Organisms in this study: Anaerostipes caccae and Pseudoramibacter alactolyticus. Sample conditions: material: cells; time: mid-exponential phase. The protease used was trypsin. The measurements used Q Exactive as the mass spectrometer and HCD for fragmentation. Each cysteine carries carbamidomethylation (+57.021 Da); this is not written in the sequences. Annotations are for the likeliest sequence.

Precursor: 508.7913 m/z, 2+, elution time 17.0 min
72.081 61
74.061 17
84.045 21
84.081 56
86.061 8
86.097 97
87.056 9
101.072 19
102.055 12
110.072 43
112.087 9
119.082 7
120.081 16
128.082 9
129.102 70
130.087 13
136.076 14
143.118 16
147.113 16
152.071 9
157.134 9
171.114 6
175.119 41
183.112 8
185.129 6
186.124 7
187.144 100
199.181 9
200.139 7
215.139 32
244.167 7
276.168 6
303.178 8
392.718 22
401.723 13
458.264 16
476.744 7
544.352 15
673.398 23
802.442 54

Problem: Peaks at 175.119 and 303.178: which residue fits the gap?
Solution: The peaks are 128.059 apart, matching glutamine (Q) with residue mass 128.059.

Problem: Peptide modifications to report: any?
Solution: Negative.

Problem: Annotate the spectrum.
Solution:
175.119  y(1) +R
303.178  y(2) +Q
544.352  y(4) +LK
673.398  y(5) +E
802.442  y(6) +E
401.723  y(6) 2+
458.264  y(7) 2+ +L
215.139  b(2) +TL
392.718  y(6)-H2O 2+
74.061  a(1)
187.144  a(2)
84.045  Imm-E-H2O
84.081  Imm-K-NH3
86.097  Imm-L/I
101.072  Imm-Q
102.055  Imm-E
112.087  Imm-R-NH3

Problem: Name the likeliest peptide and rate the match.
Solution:
- TLEELKQR (prob. 99%)

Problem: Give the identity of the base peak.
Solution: The ion at m/z 187.144 is a(2), corresponding to the first 2 residues (TL), charge 1+, minus CO.

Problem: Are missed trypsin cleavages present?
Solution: 1 skipped, after K6.

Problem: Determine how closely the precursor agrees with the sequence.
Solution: The error is +1.8 ppm, given a calculated m/z of 508.7904.